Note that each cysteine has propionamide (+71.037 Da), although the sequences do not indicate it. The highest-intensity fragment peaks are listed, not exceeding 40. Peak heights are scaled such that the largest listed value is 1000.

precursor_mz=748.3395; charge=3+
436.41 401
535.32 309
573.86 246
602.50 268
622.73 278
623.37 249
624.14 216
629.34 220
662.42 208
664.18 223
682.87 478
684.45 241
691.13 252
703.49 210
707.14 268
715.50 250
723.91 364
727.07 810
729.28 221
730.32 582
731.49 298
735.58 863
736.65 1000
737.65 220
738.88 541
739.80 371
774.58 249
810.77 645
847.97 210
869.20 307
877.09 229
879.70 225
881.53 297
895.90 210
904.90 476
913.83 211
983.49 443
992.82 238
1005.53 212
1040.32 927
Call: AM[Dioxidation]LSGPGQFAENETNEVNFR (outside chance, 35%)
Precursor neutral mass: 2241.997 Da
Annotation:
436.41	y3
535.32	y4
879.70	y7
735.58	y12^2
774.58	b8
682.87	b13^2

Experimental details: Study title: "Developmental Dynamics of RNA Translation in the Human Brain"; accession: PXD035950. Organism(s): Homo sapiens. Sample conditions: material: neurons. Digestion protease: trypsin. The spectra come from LTQ Orbitrap Velos, and fragmentation was by CID. Expect fragment mass errors of up to 0.5 m/z.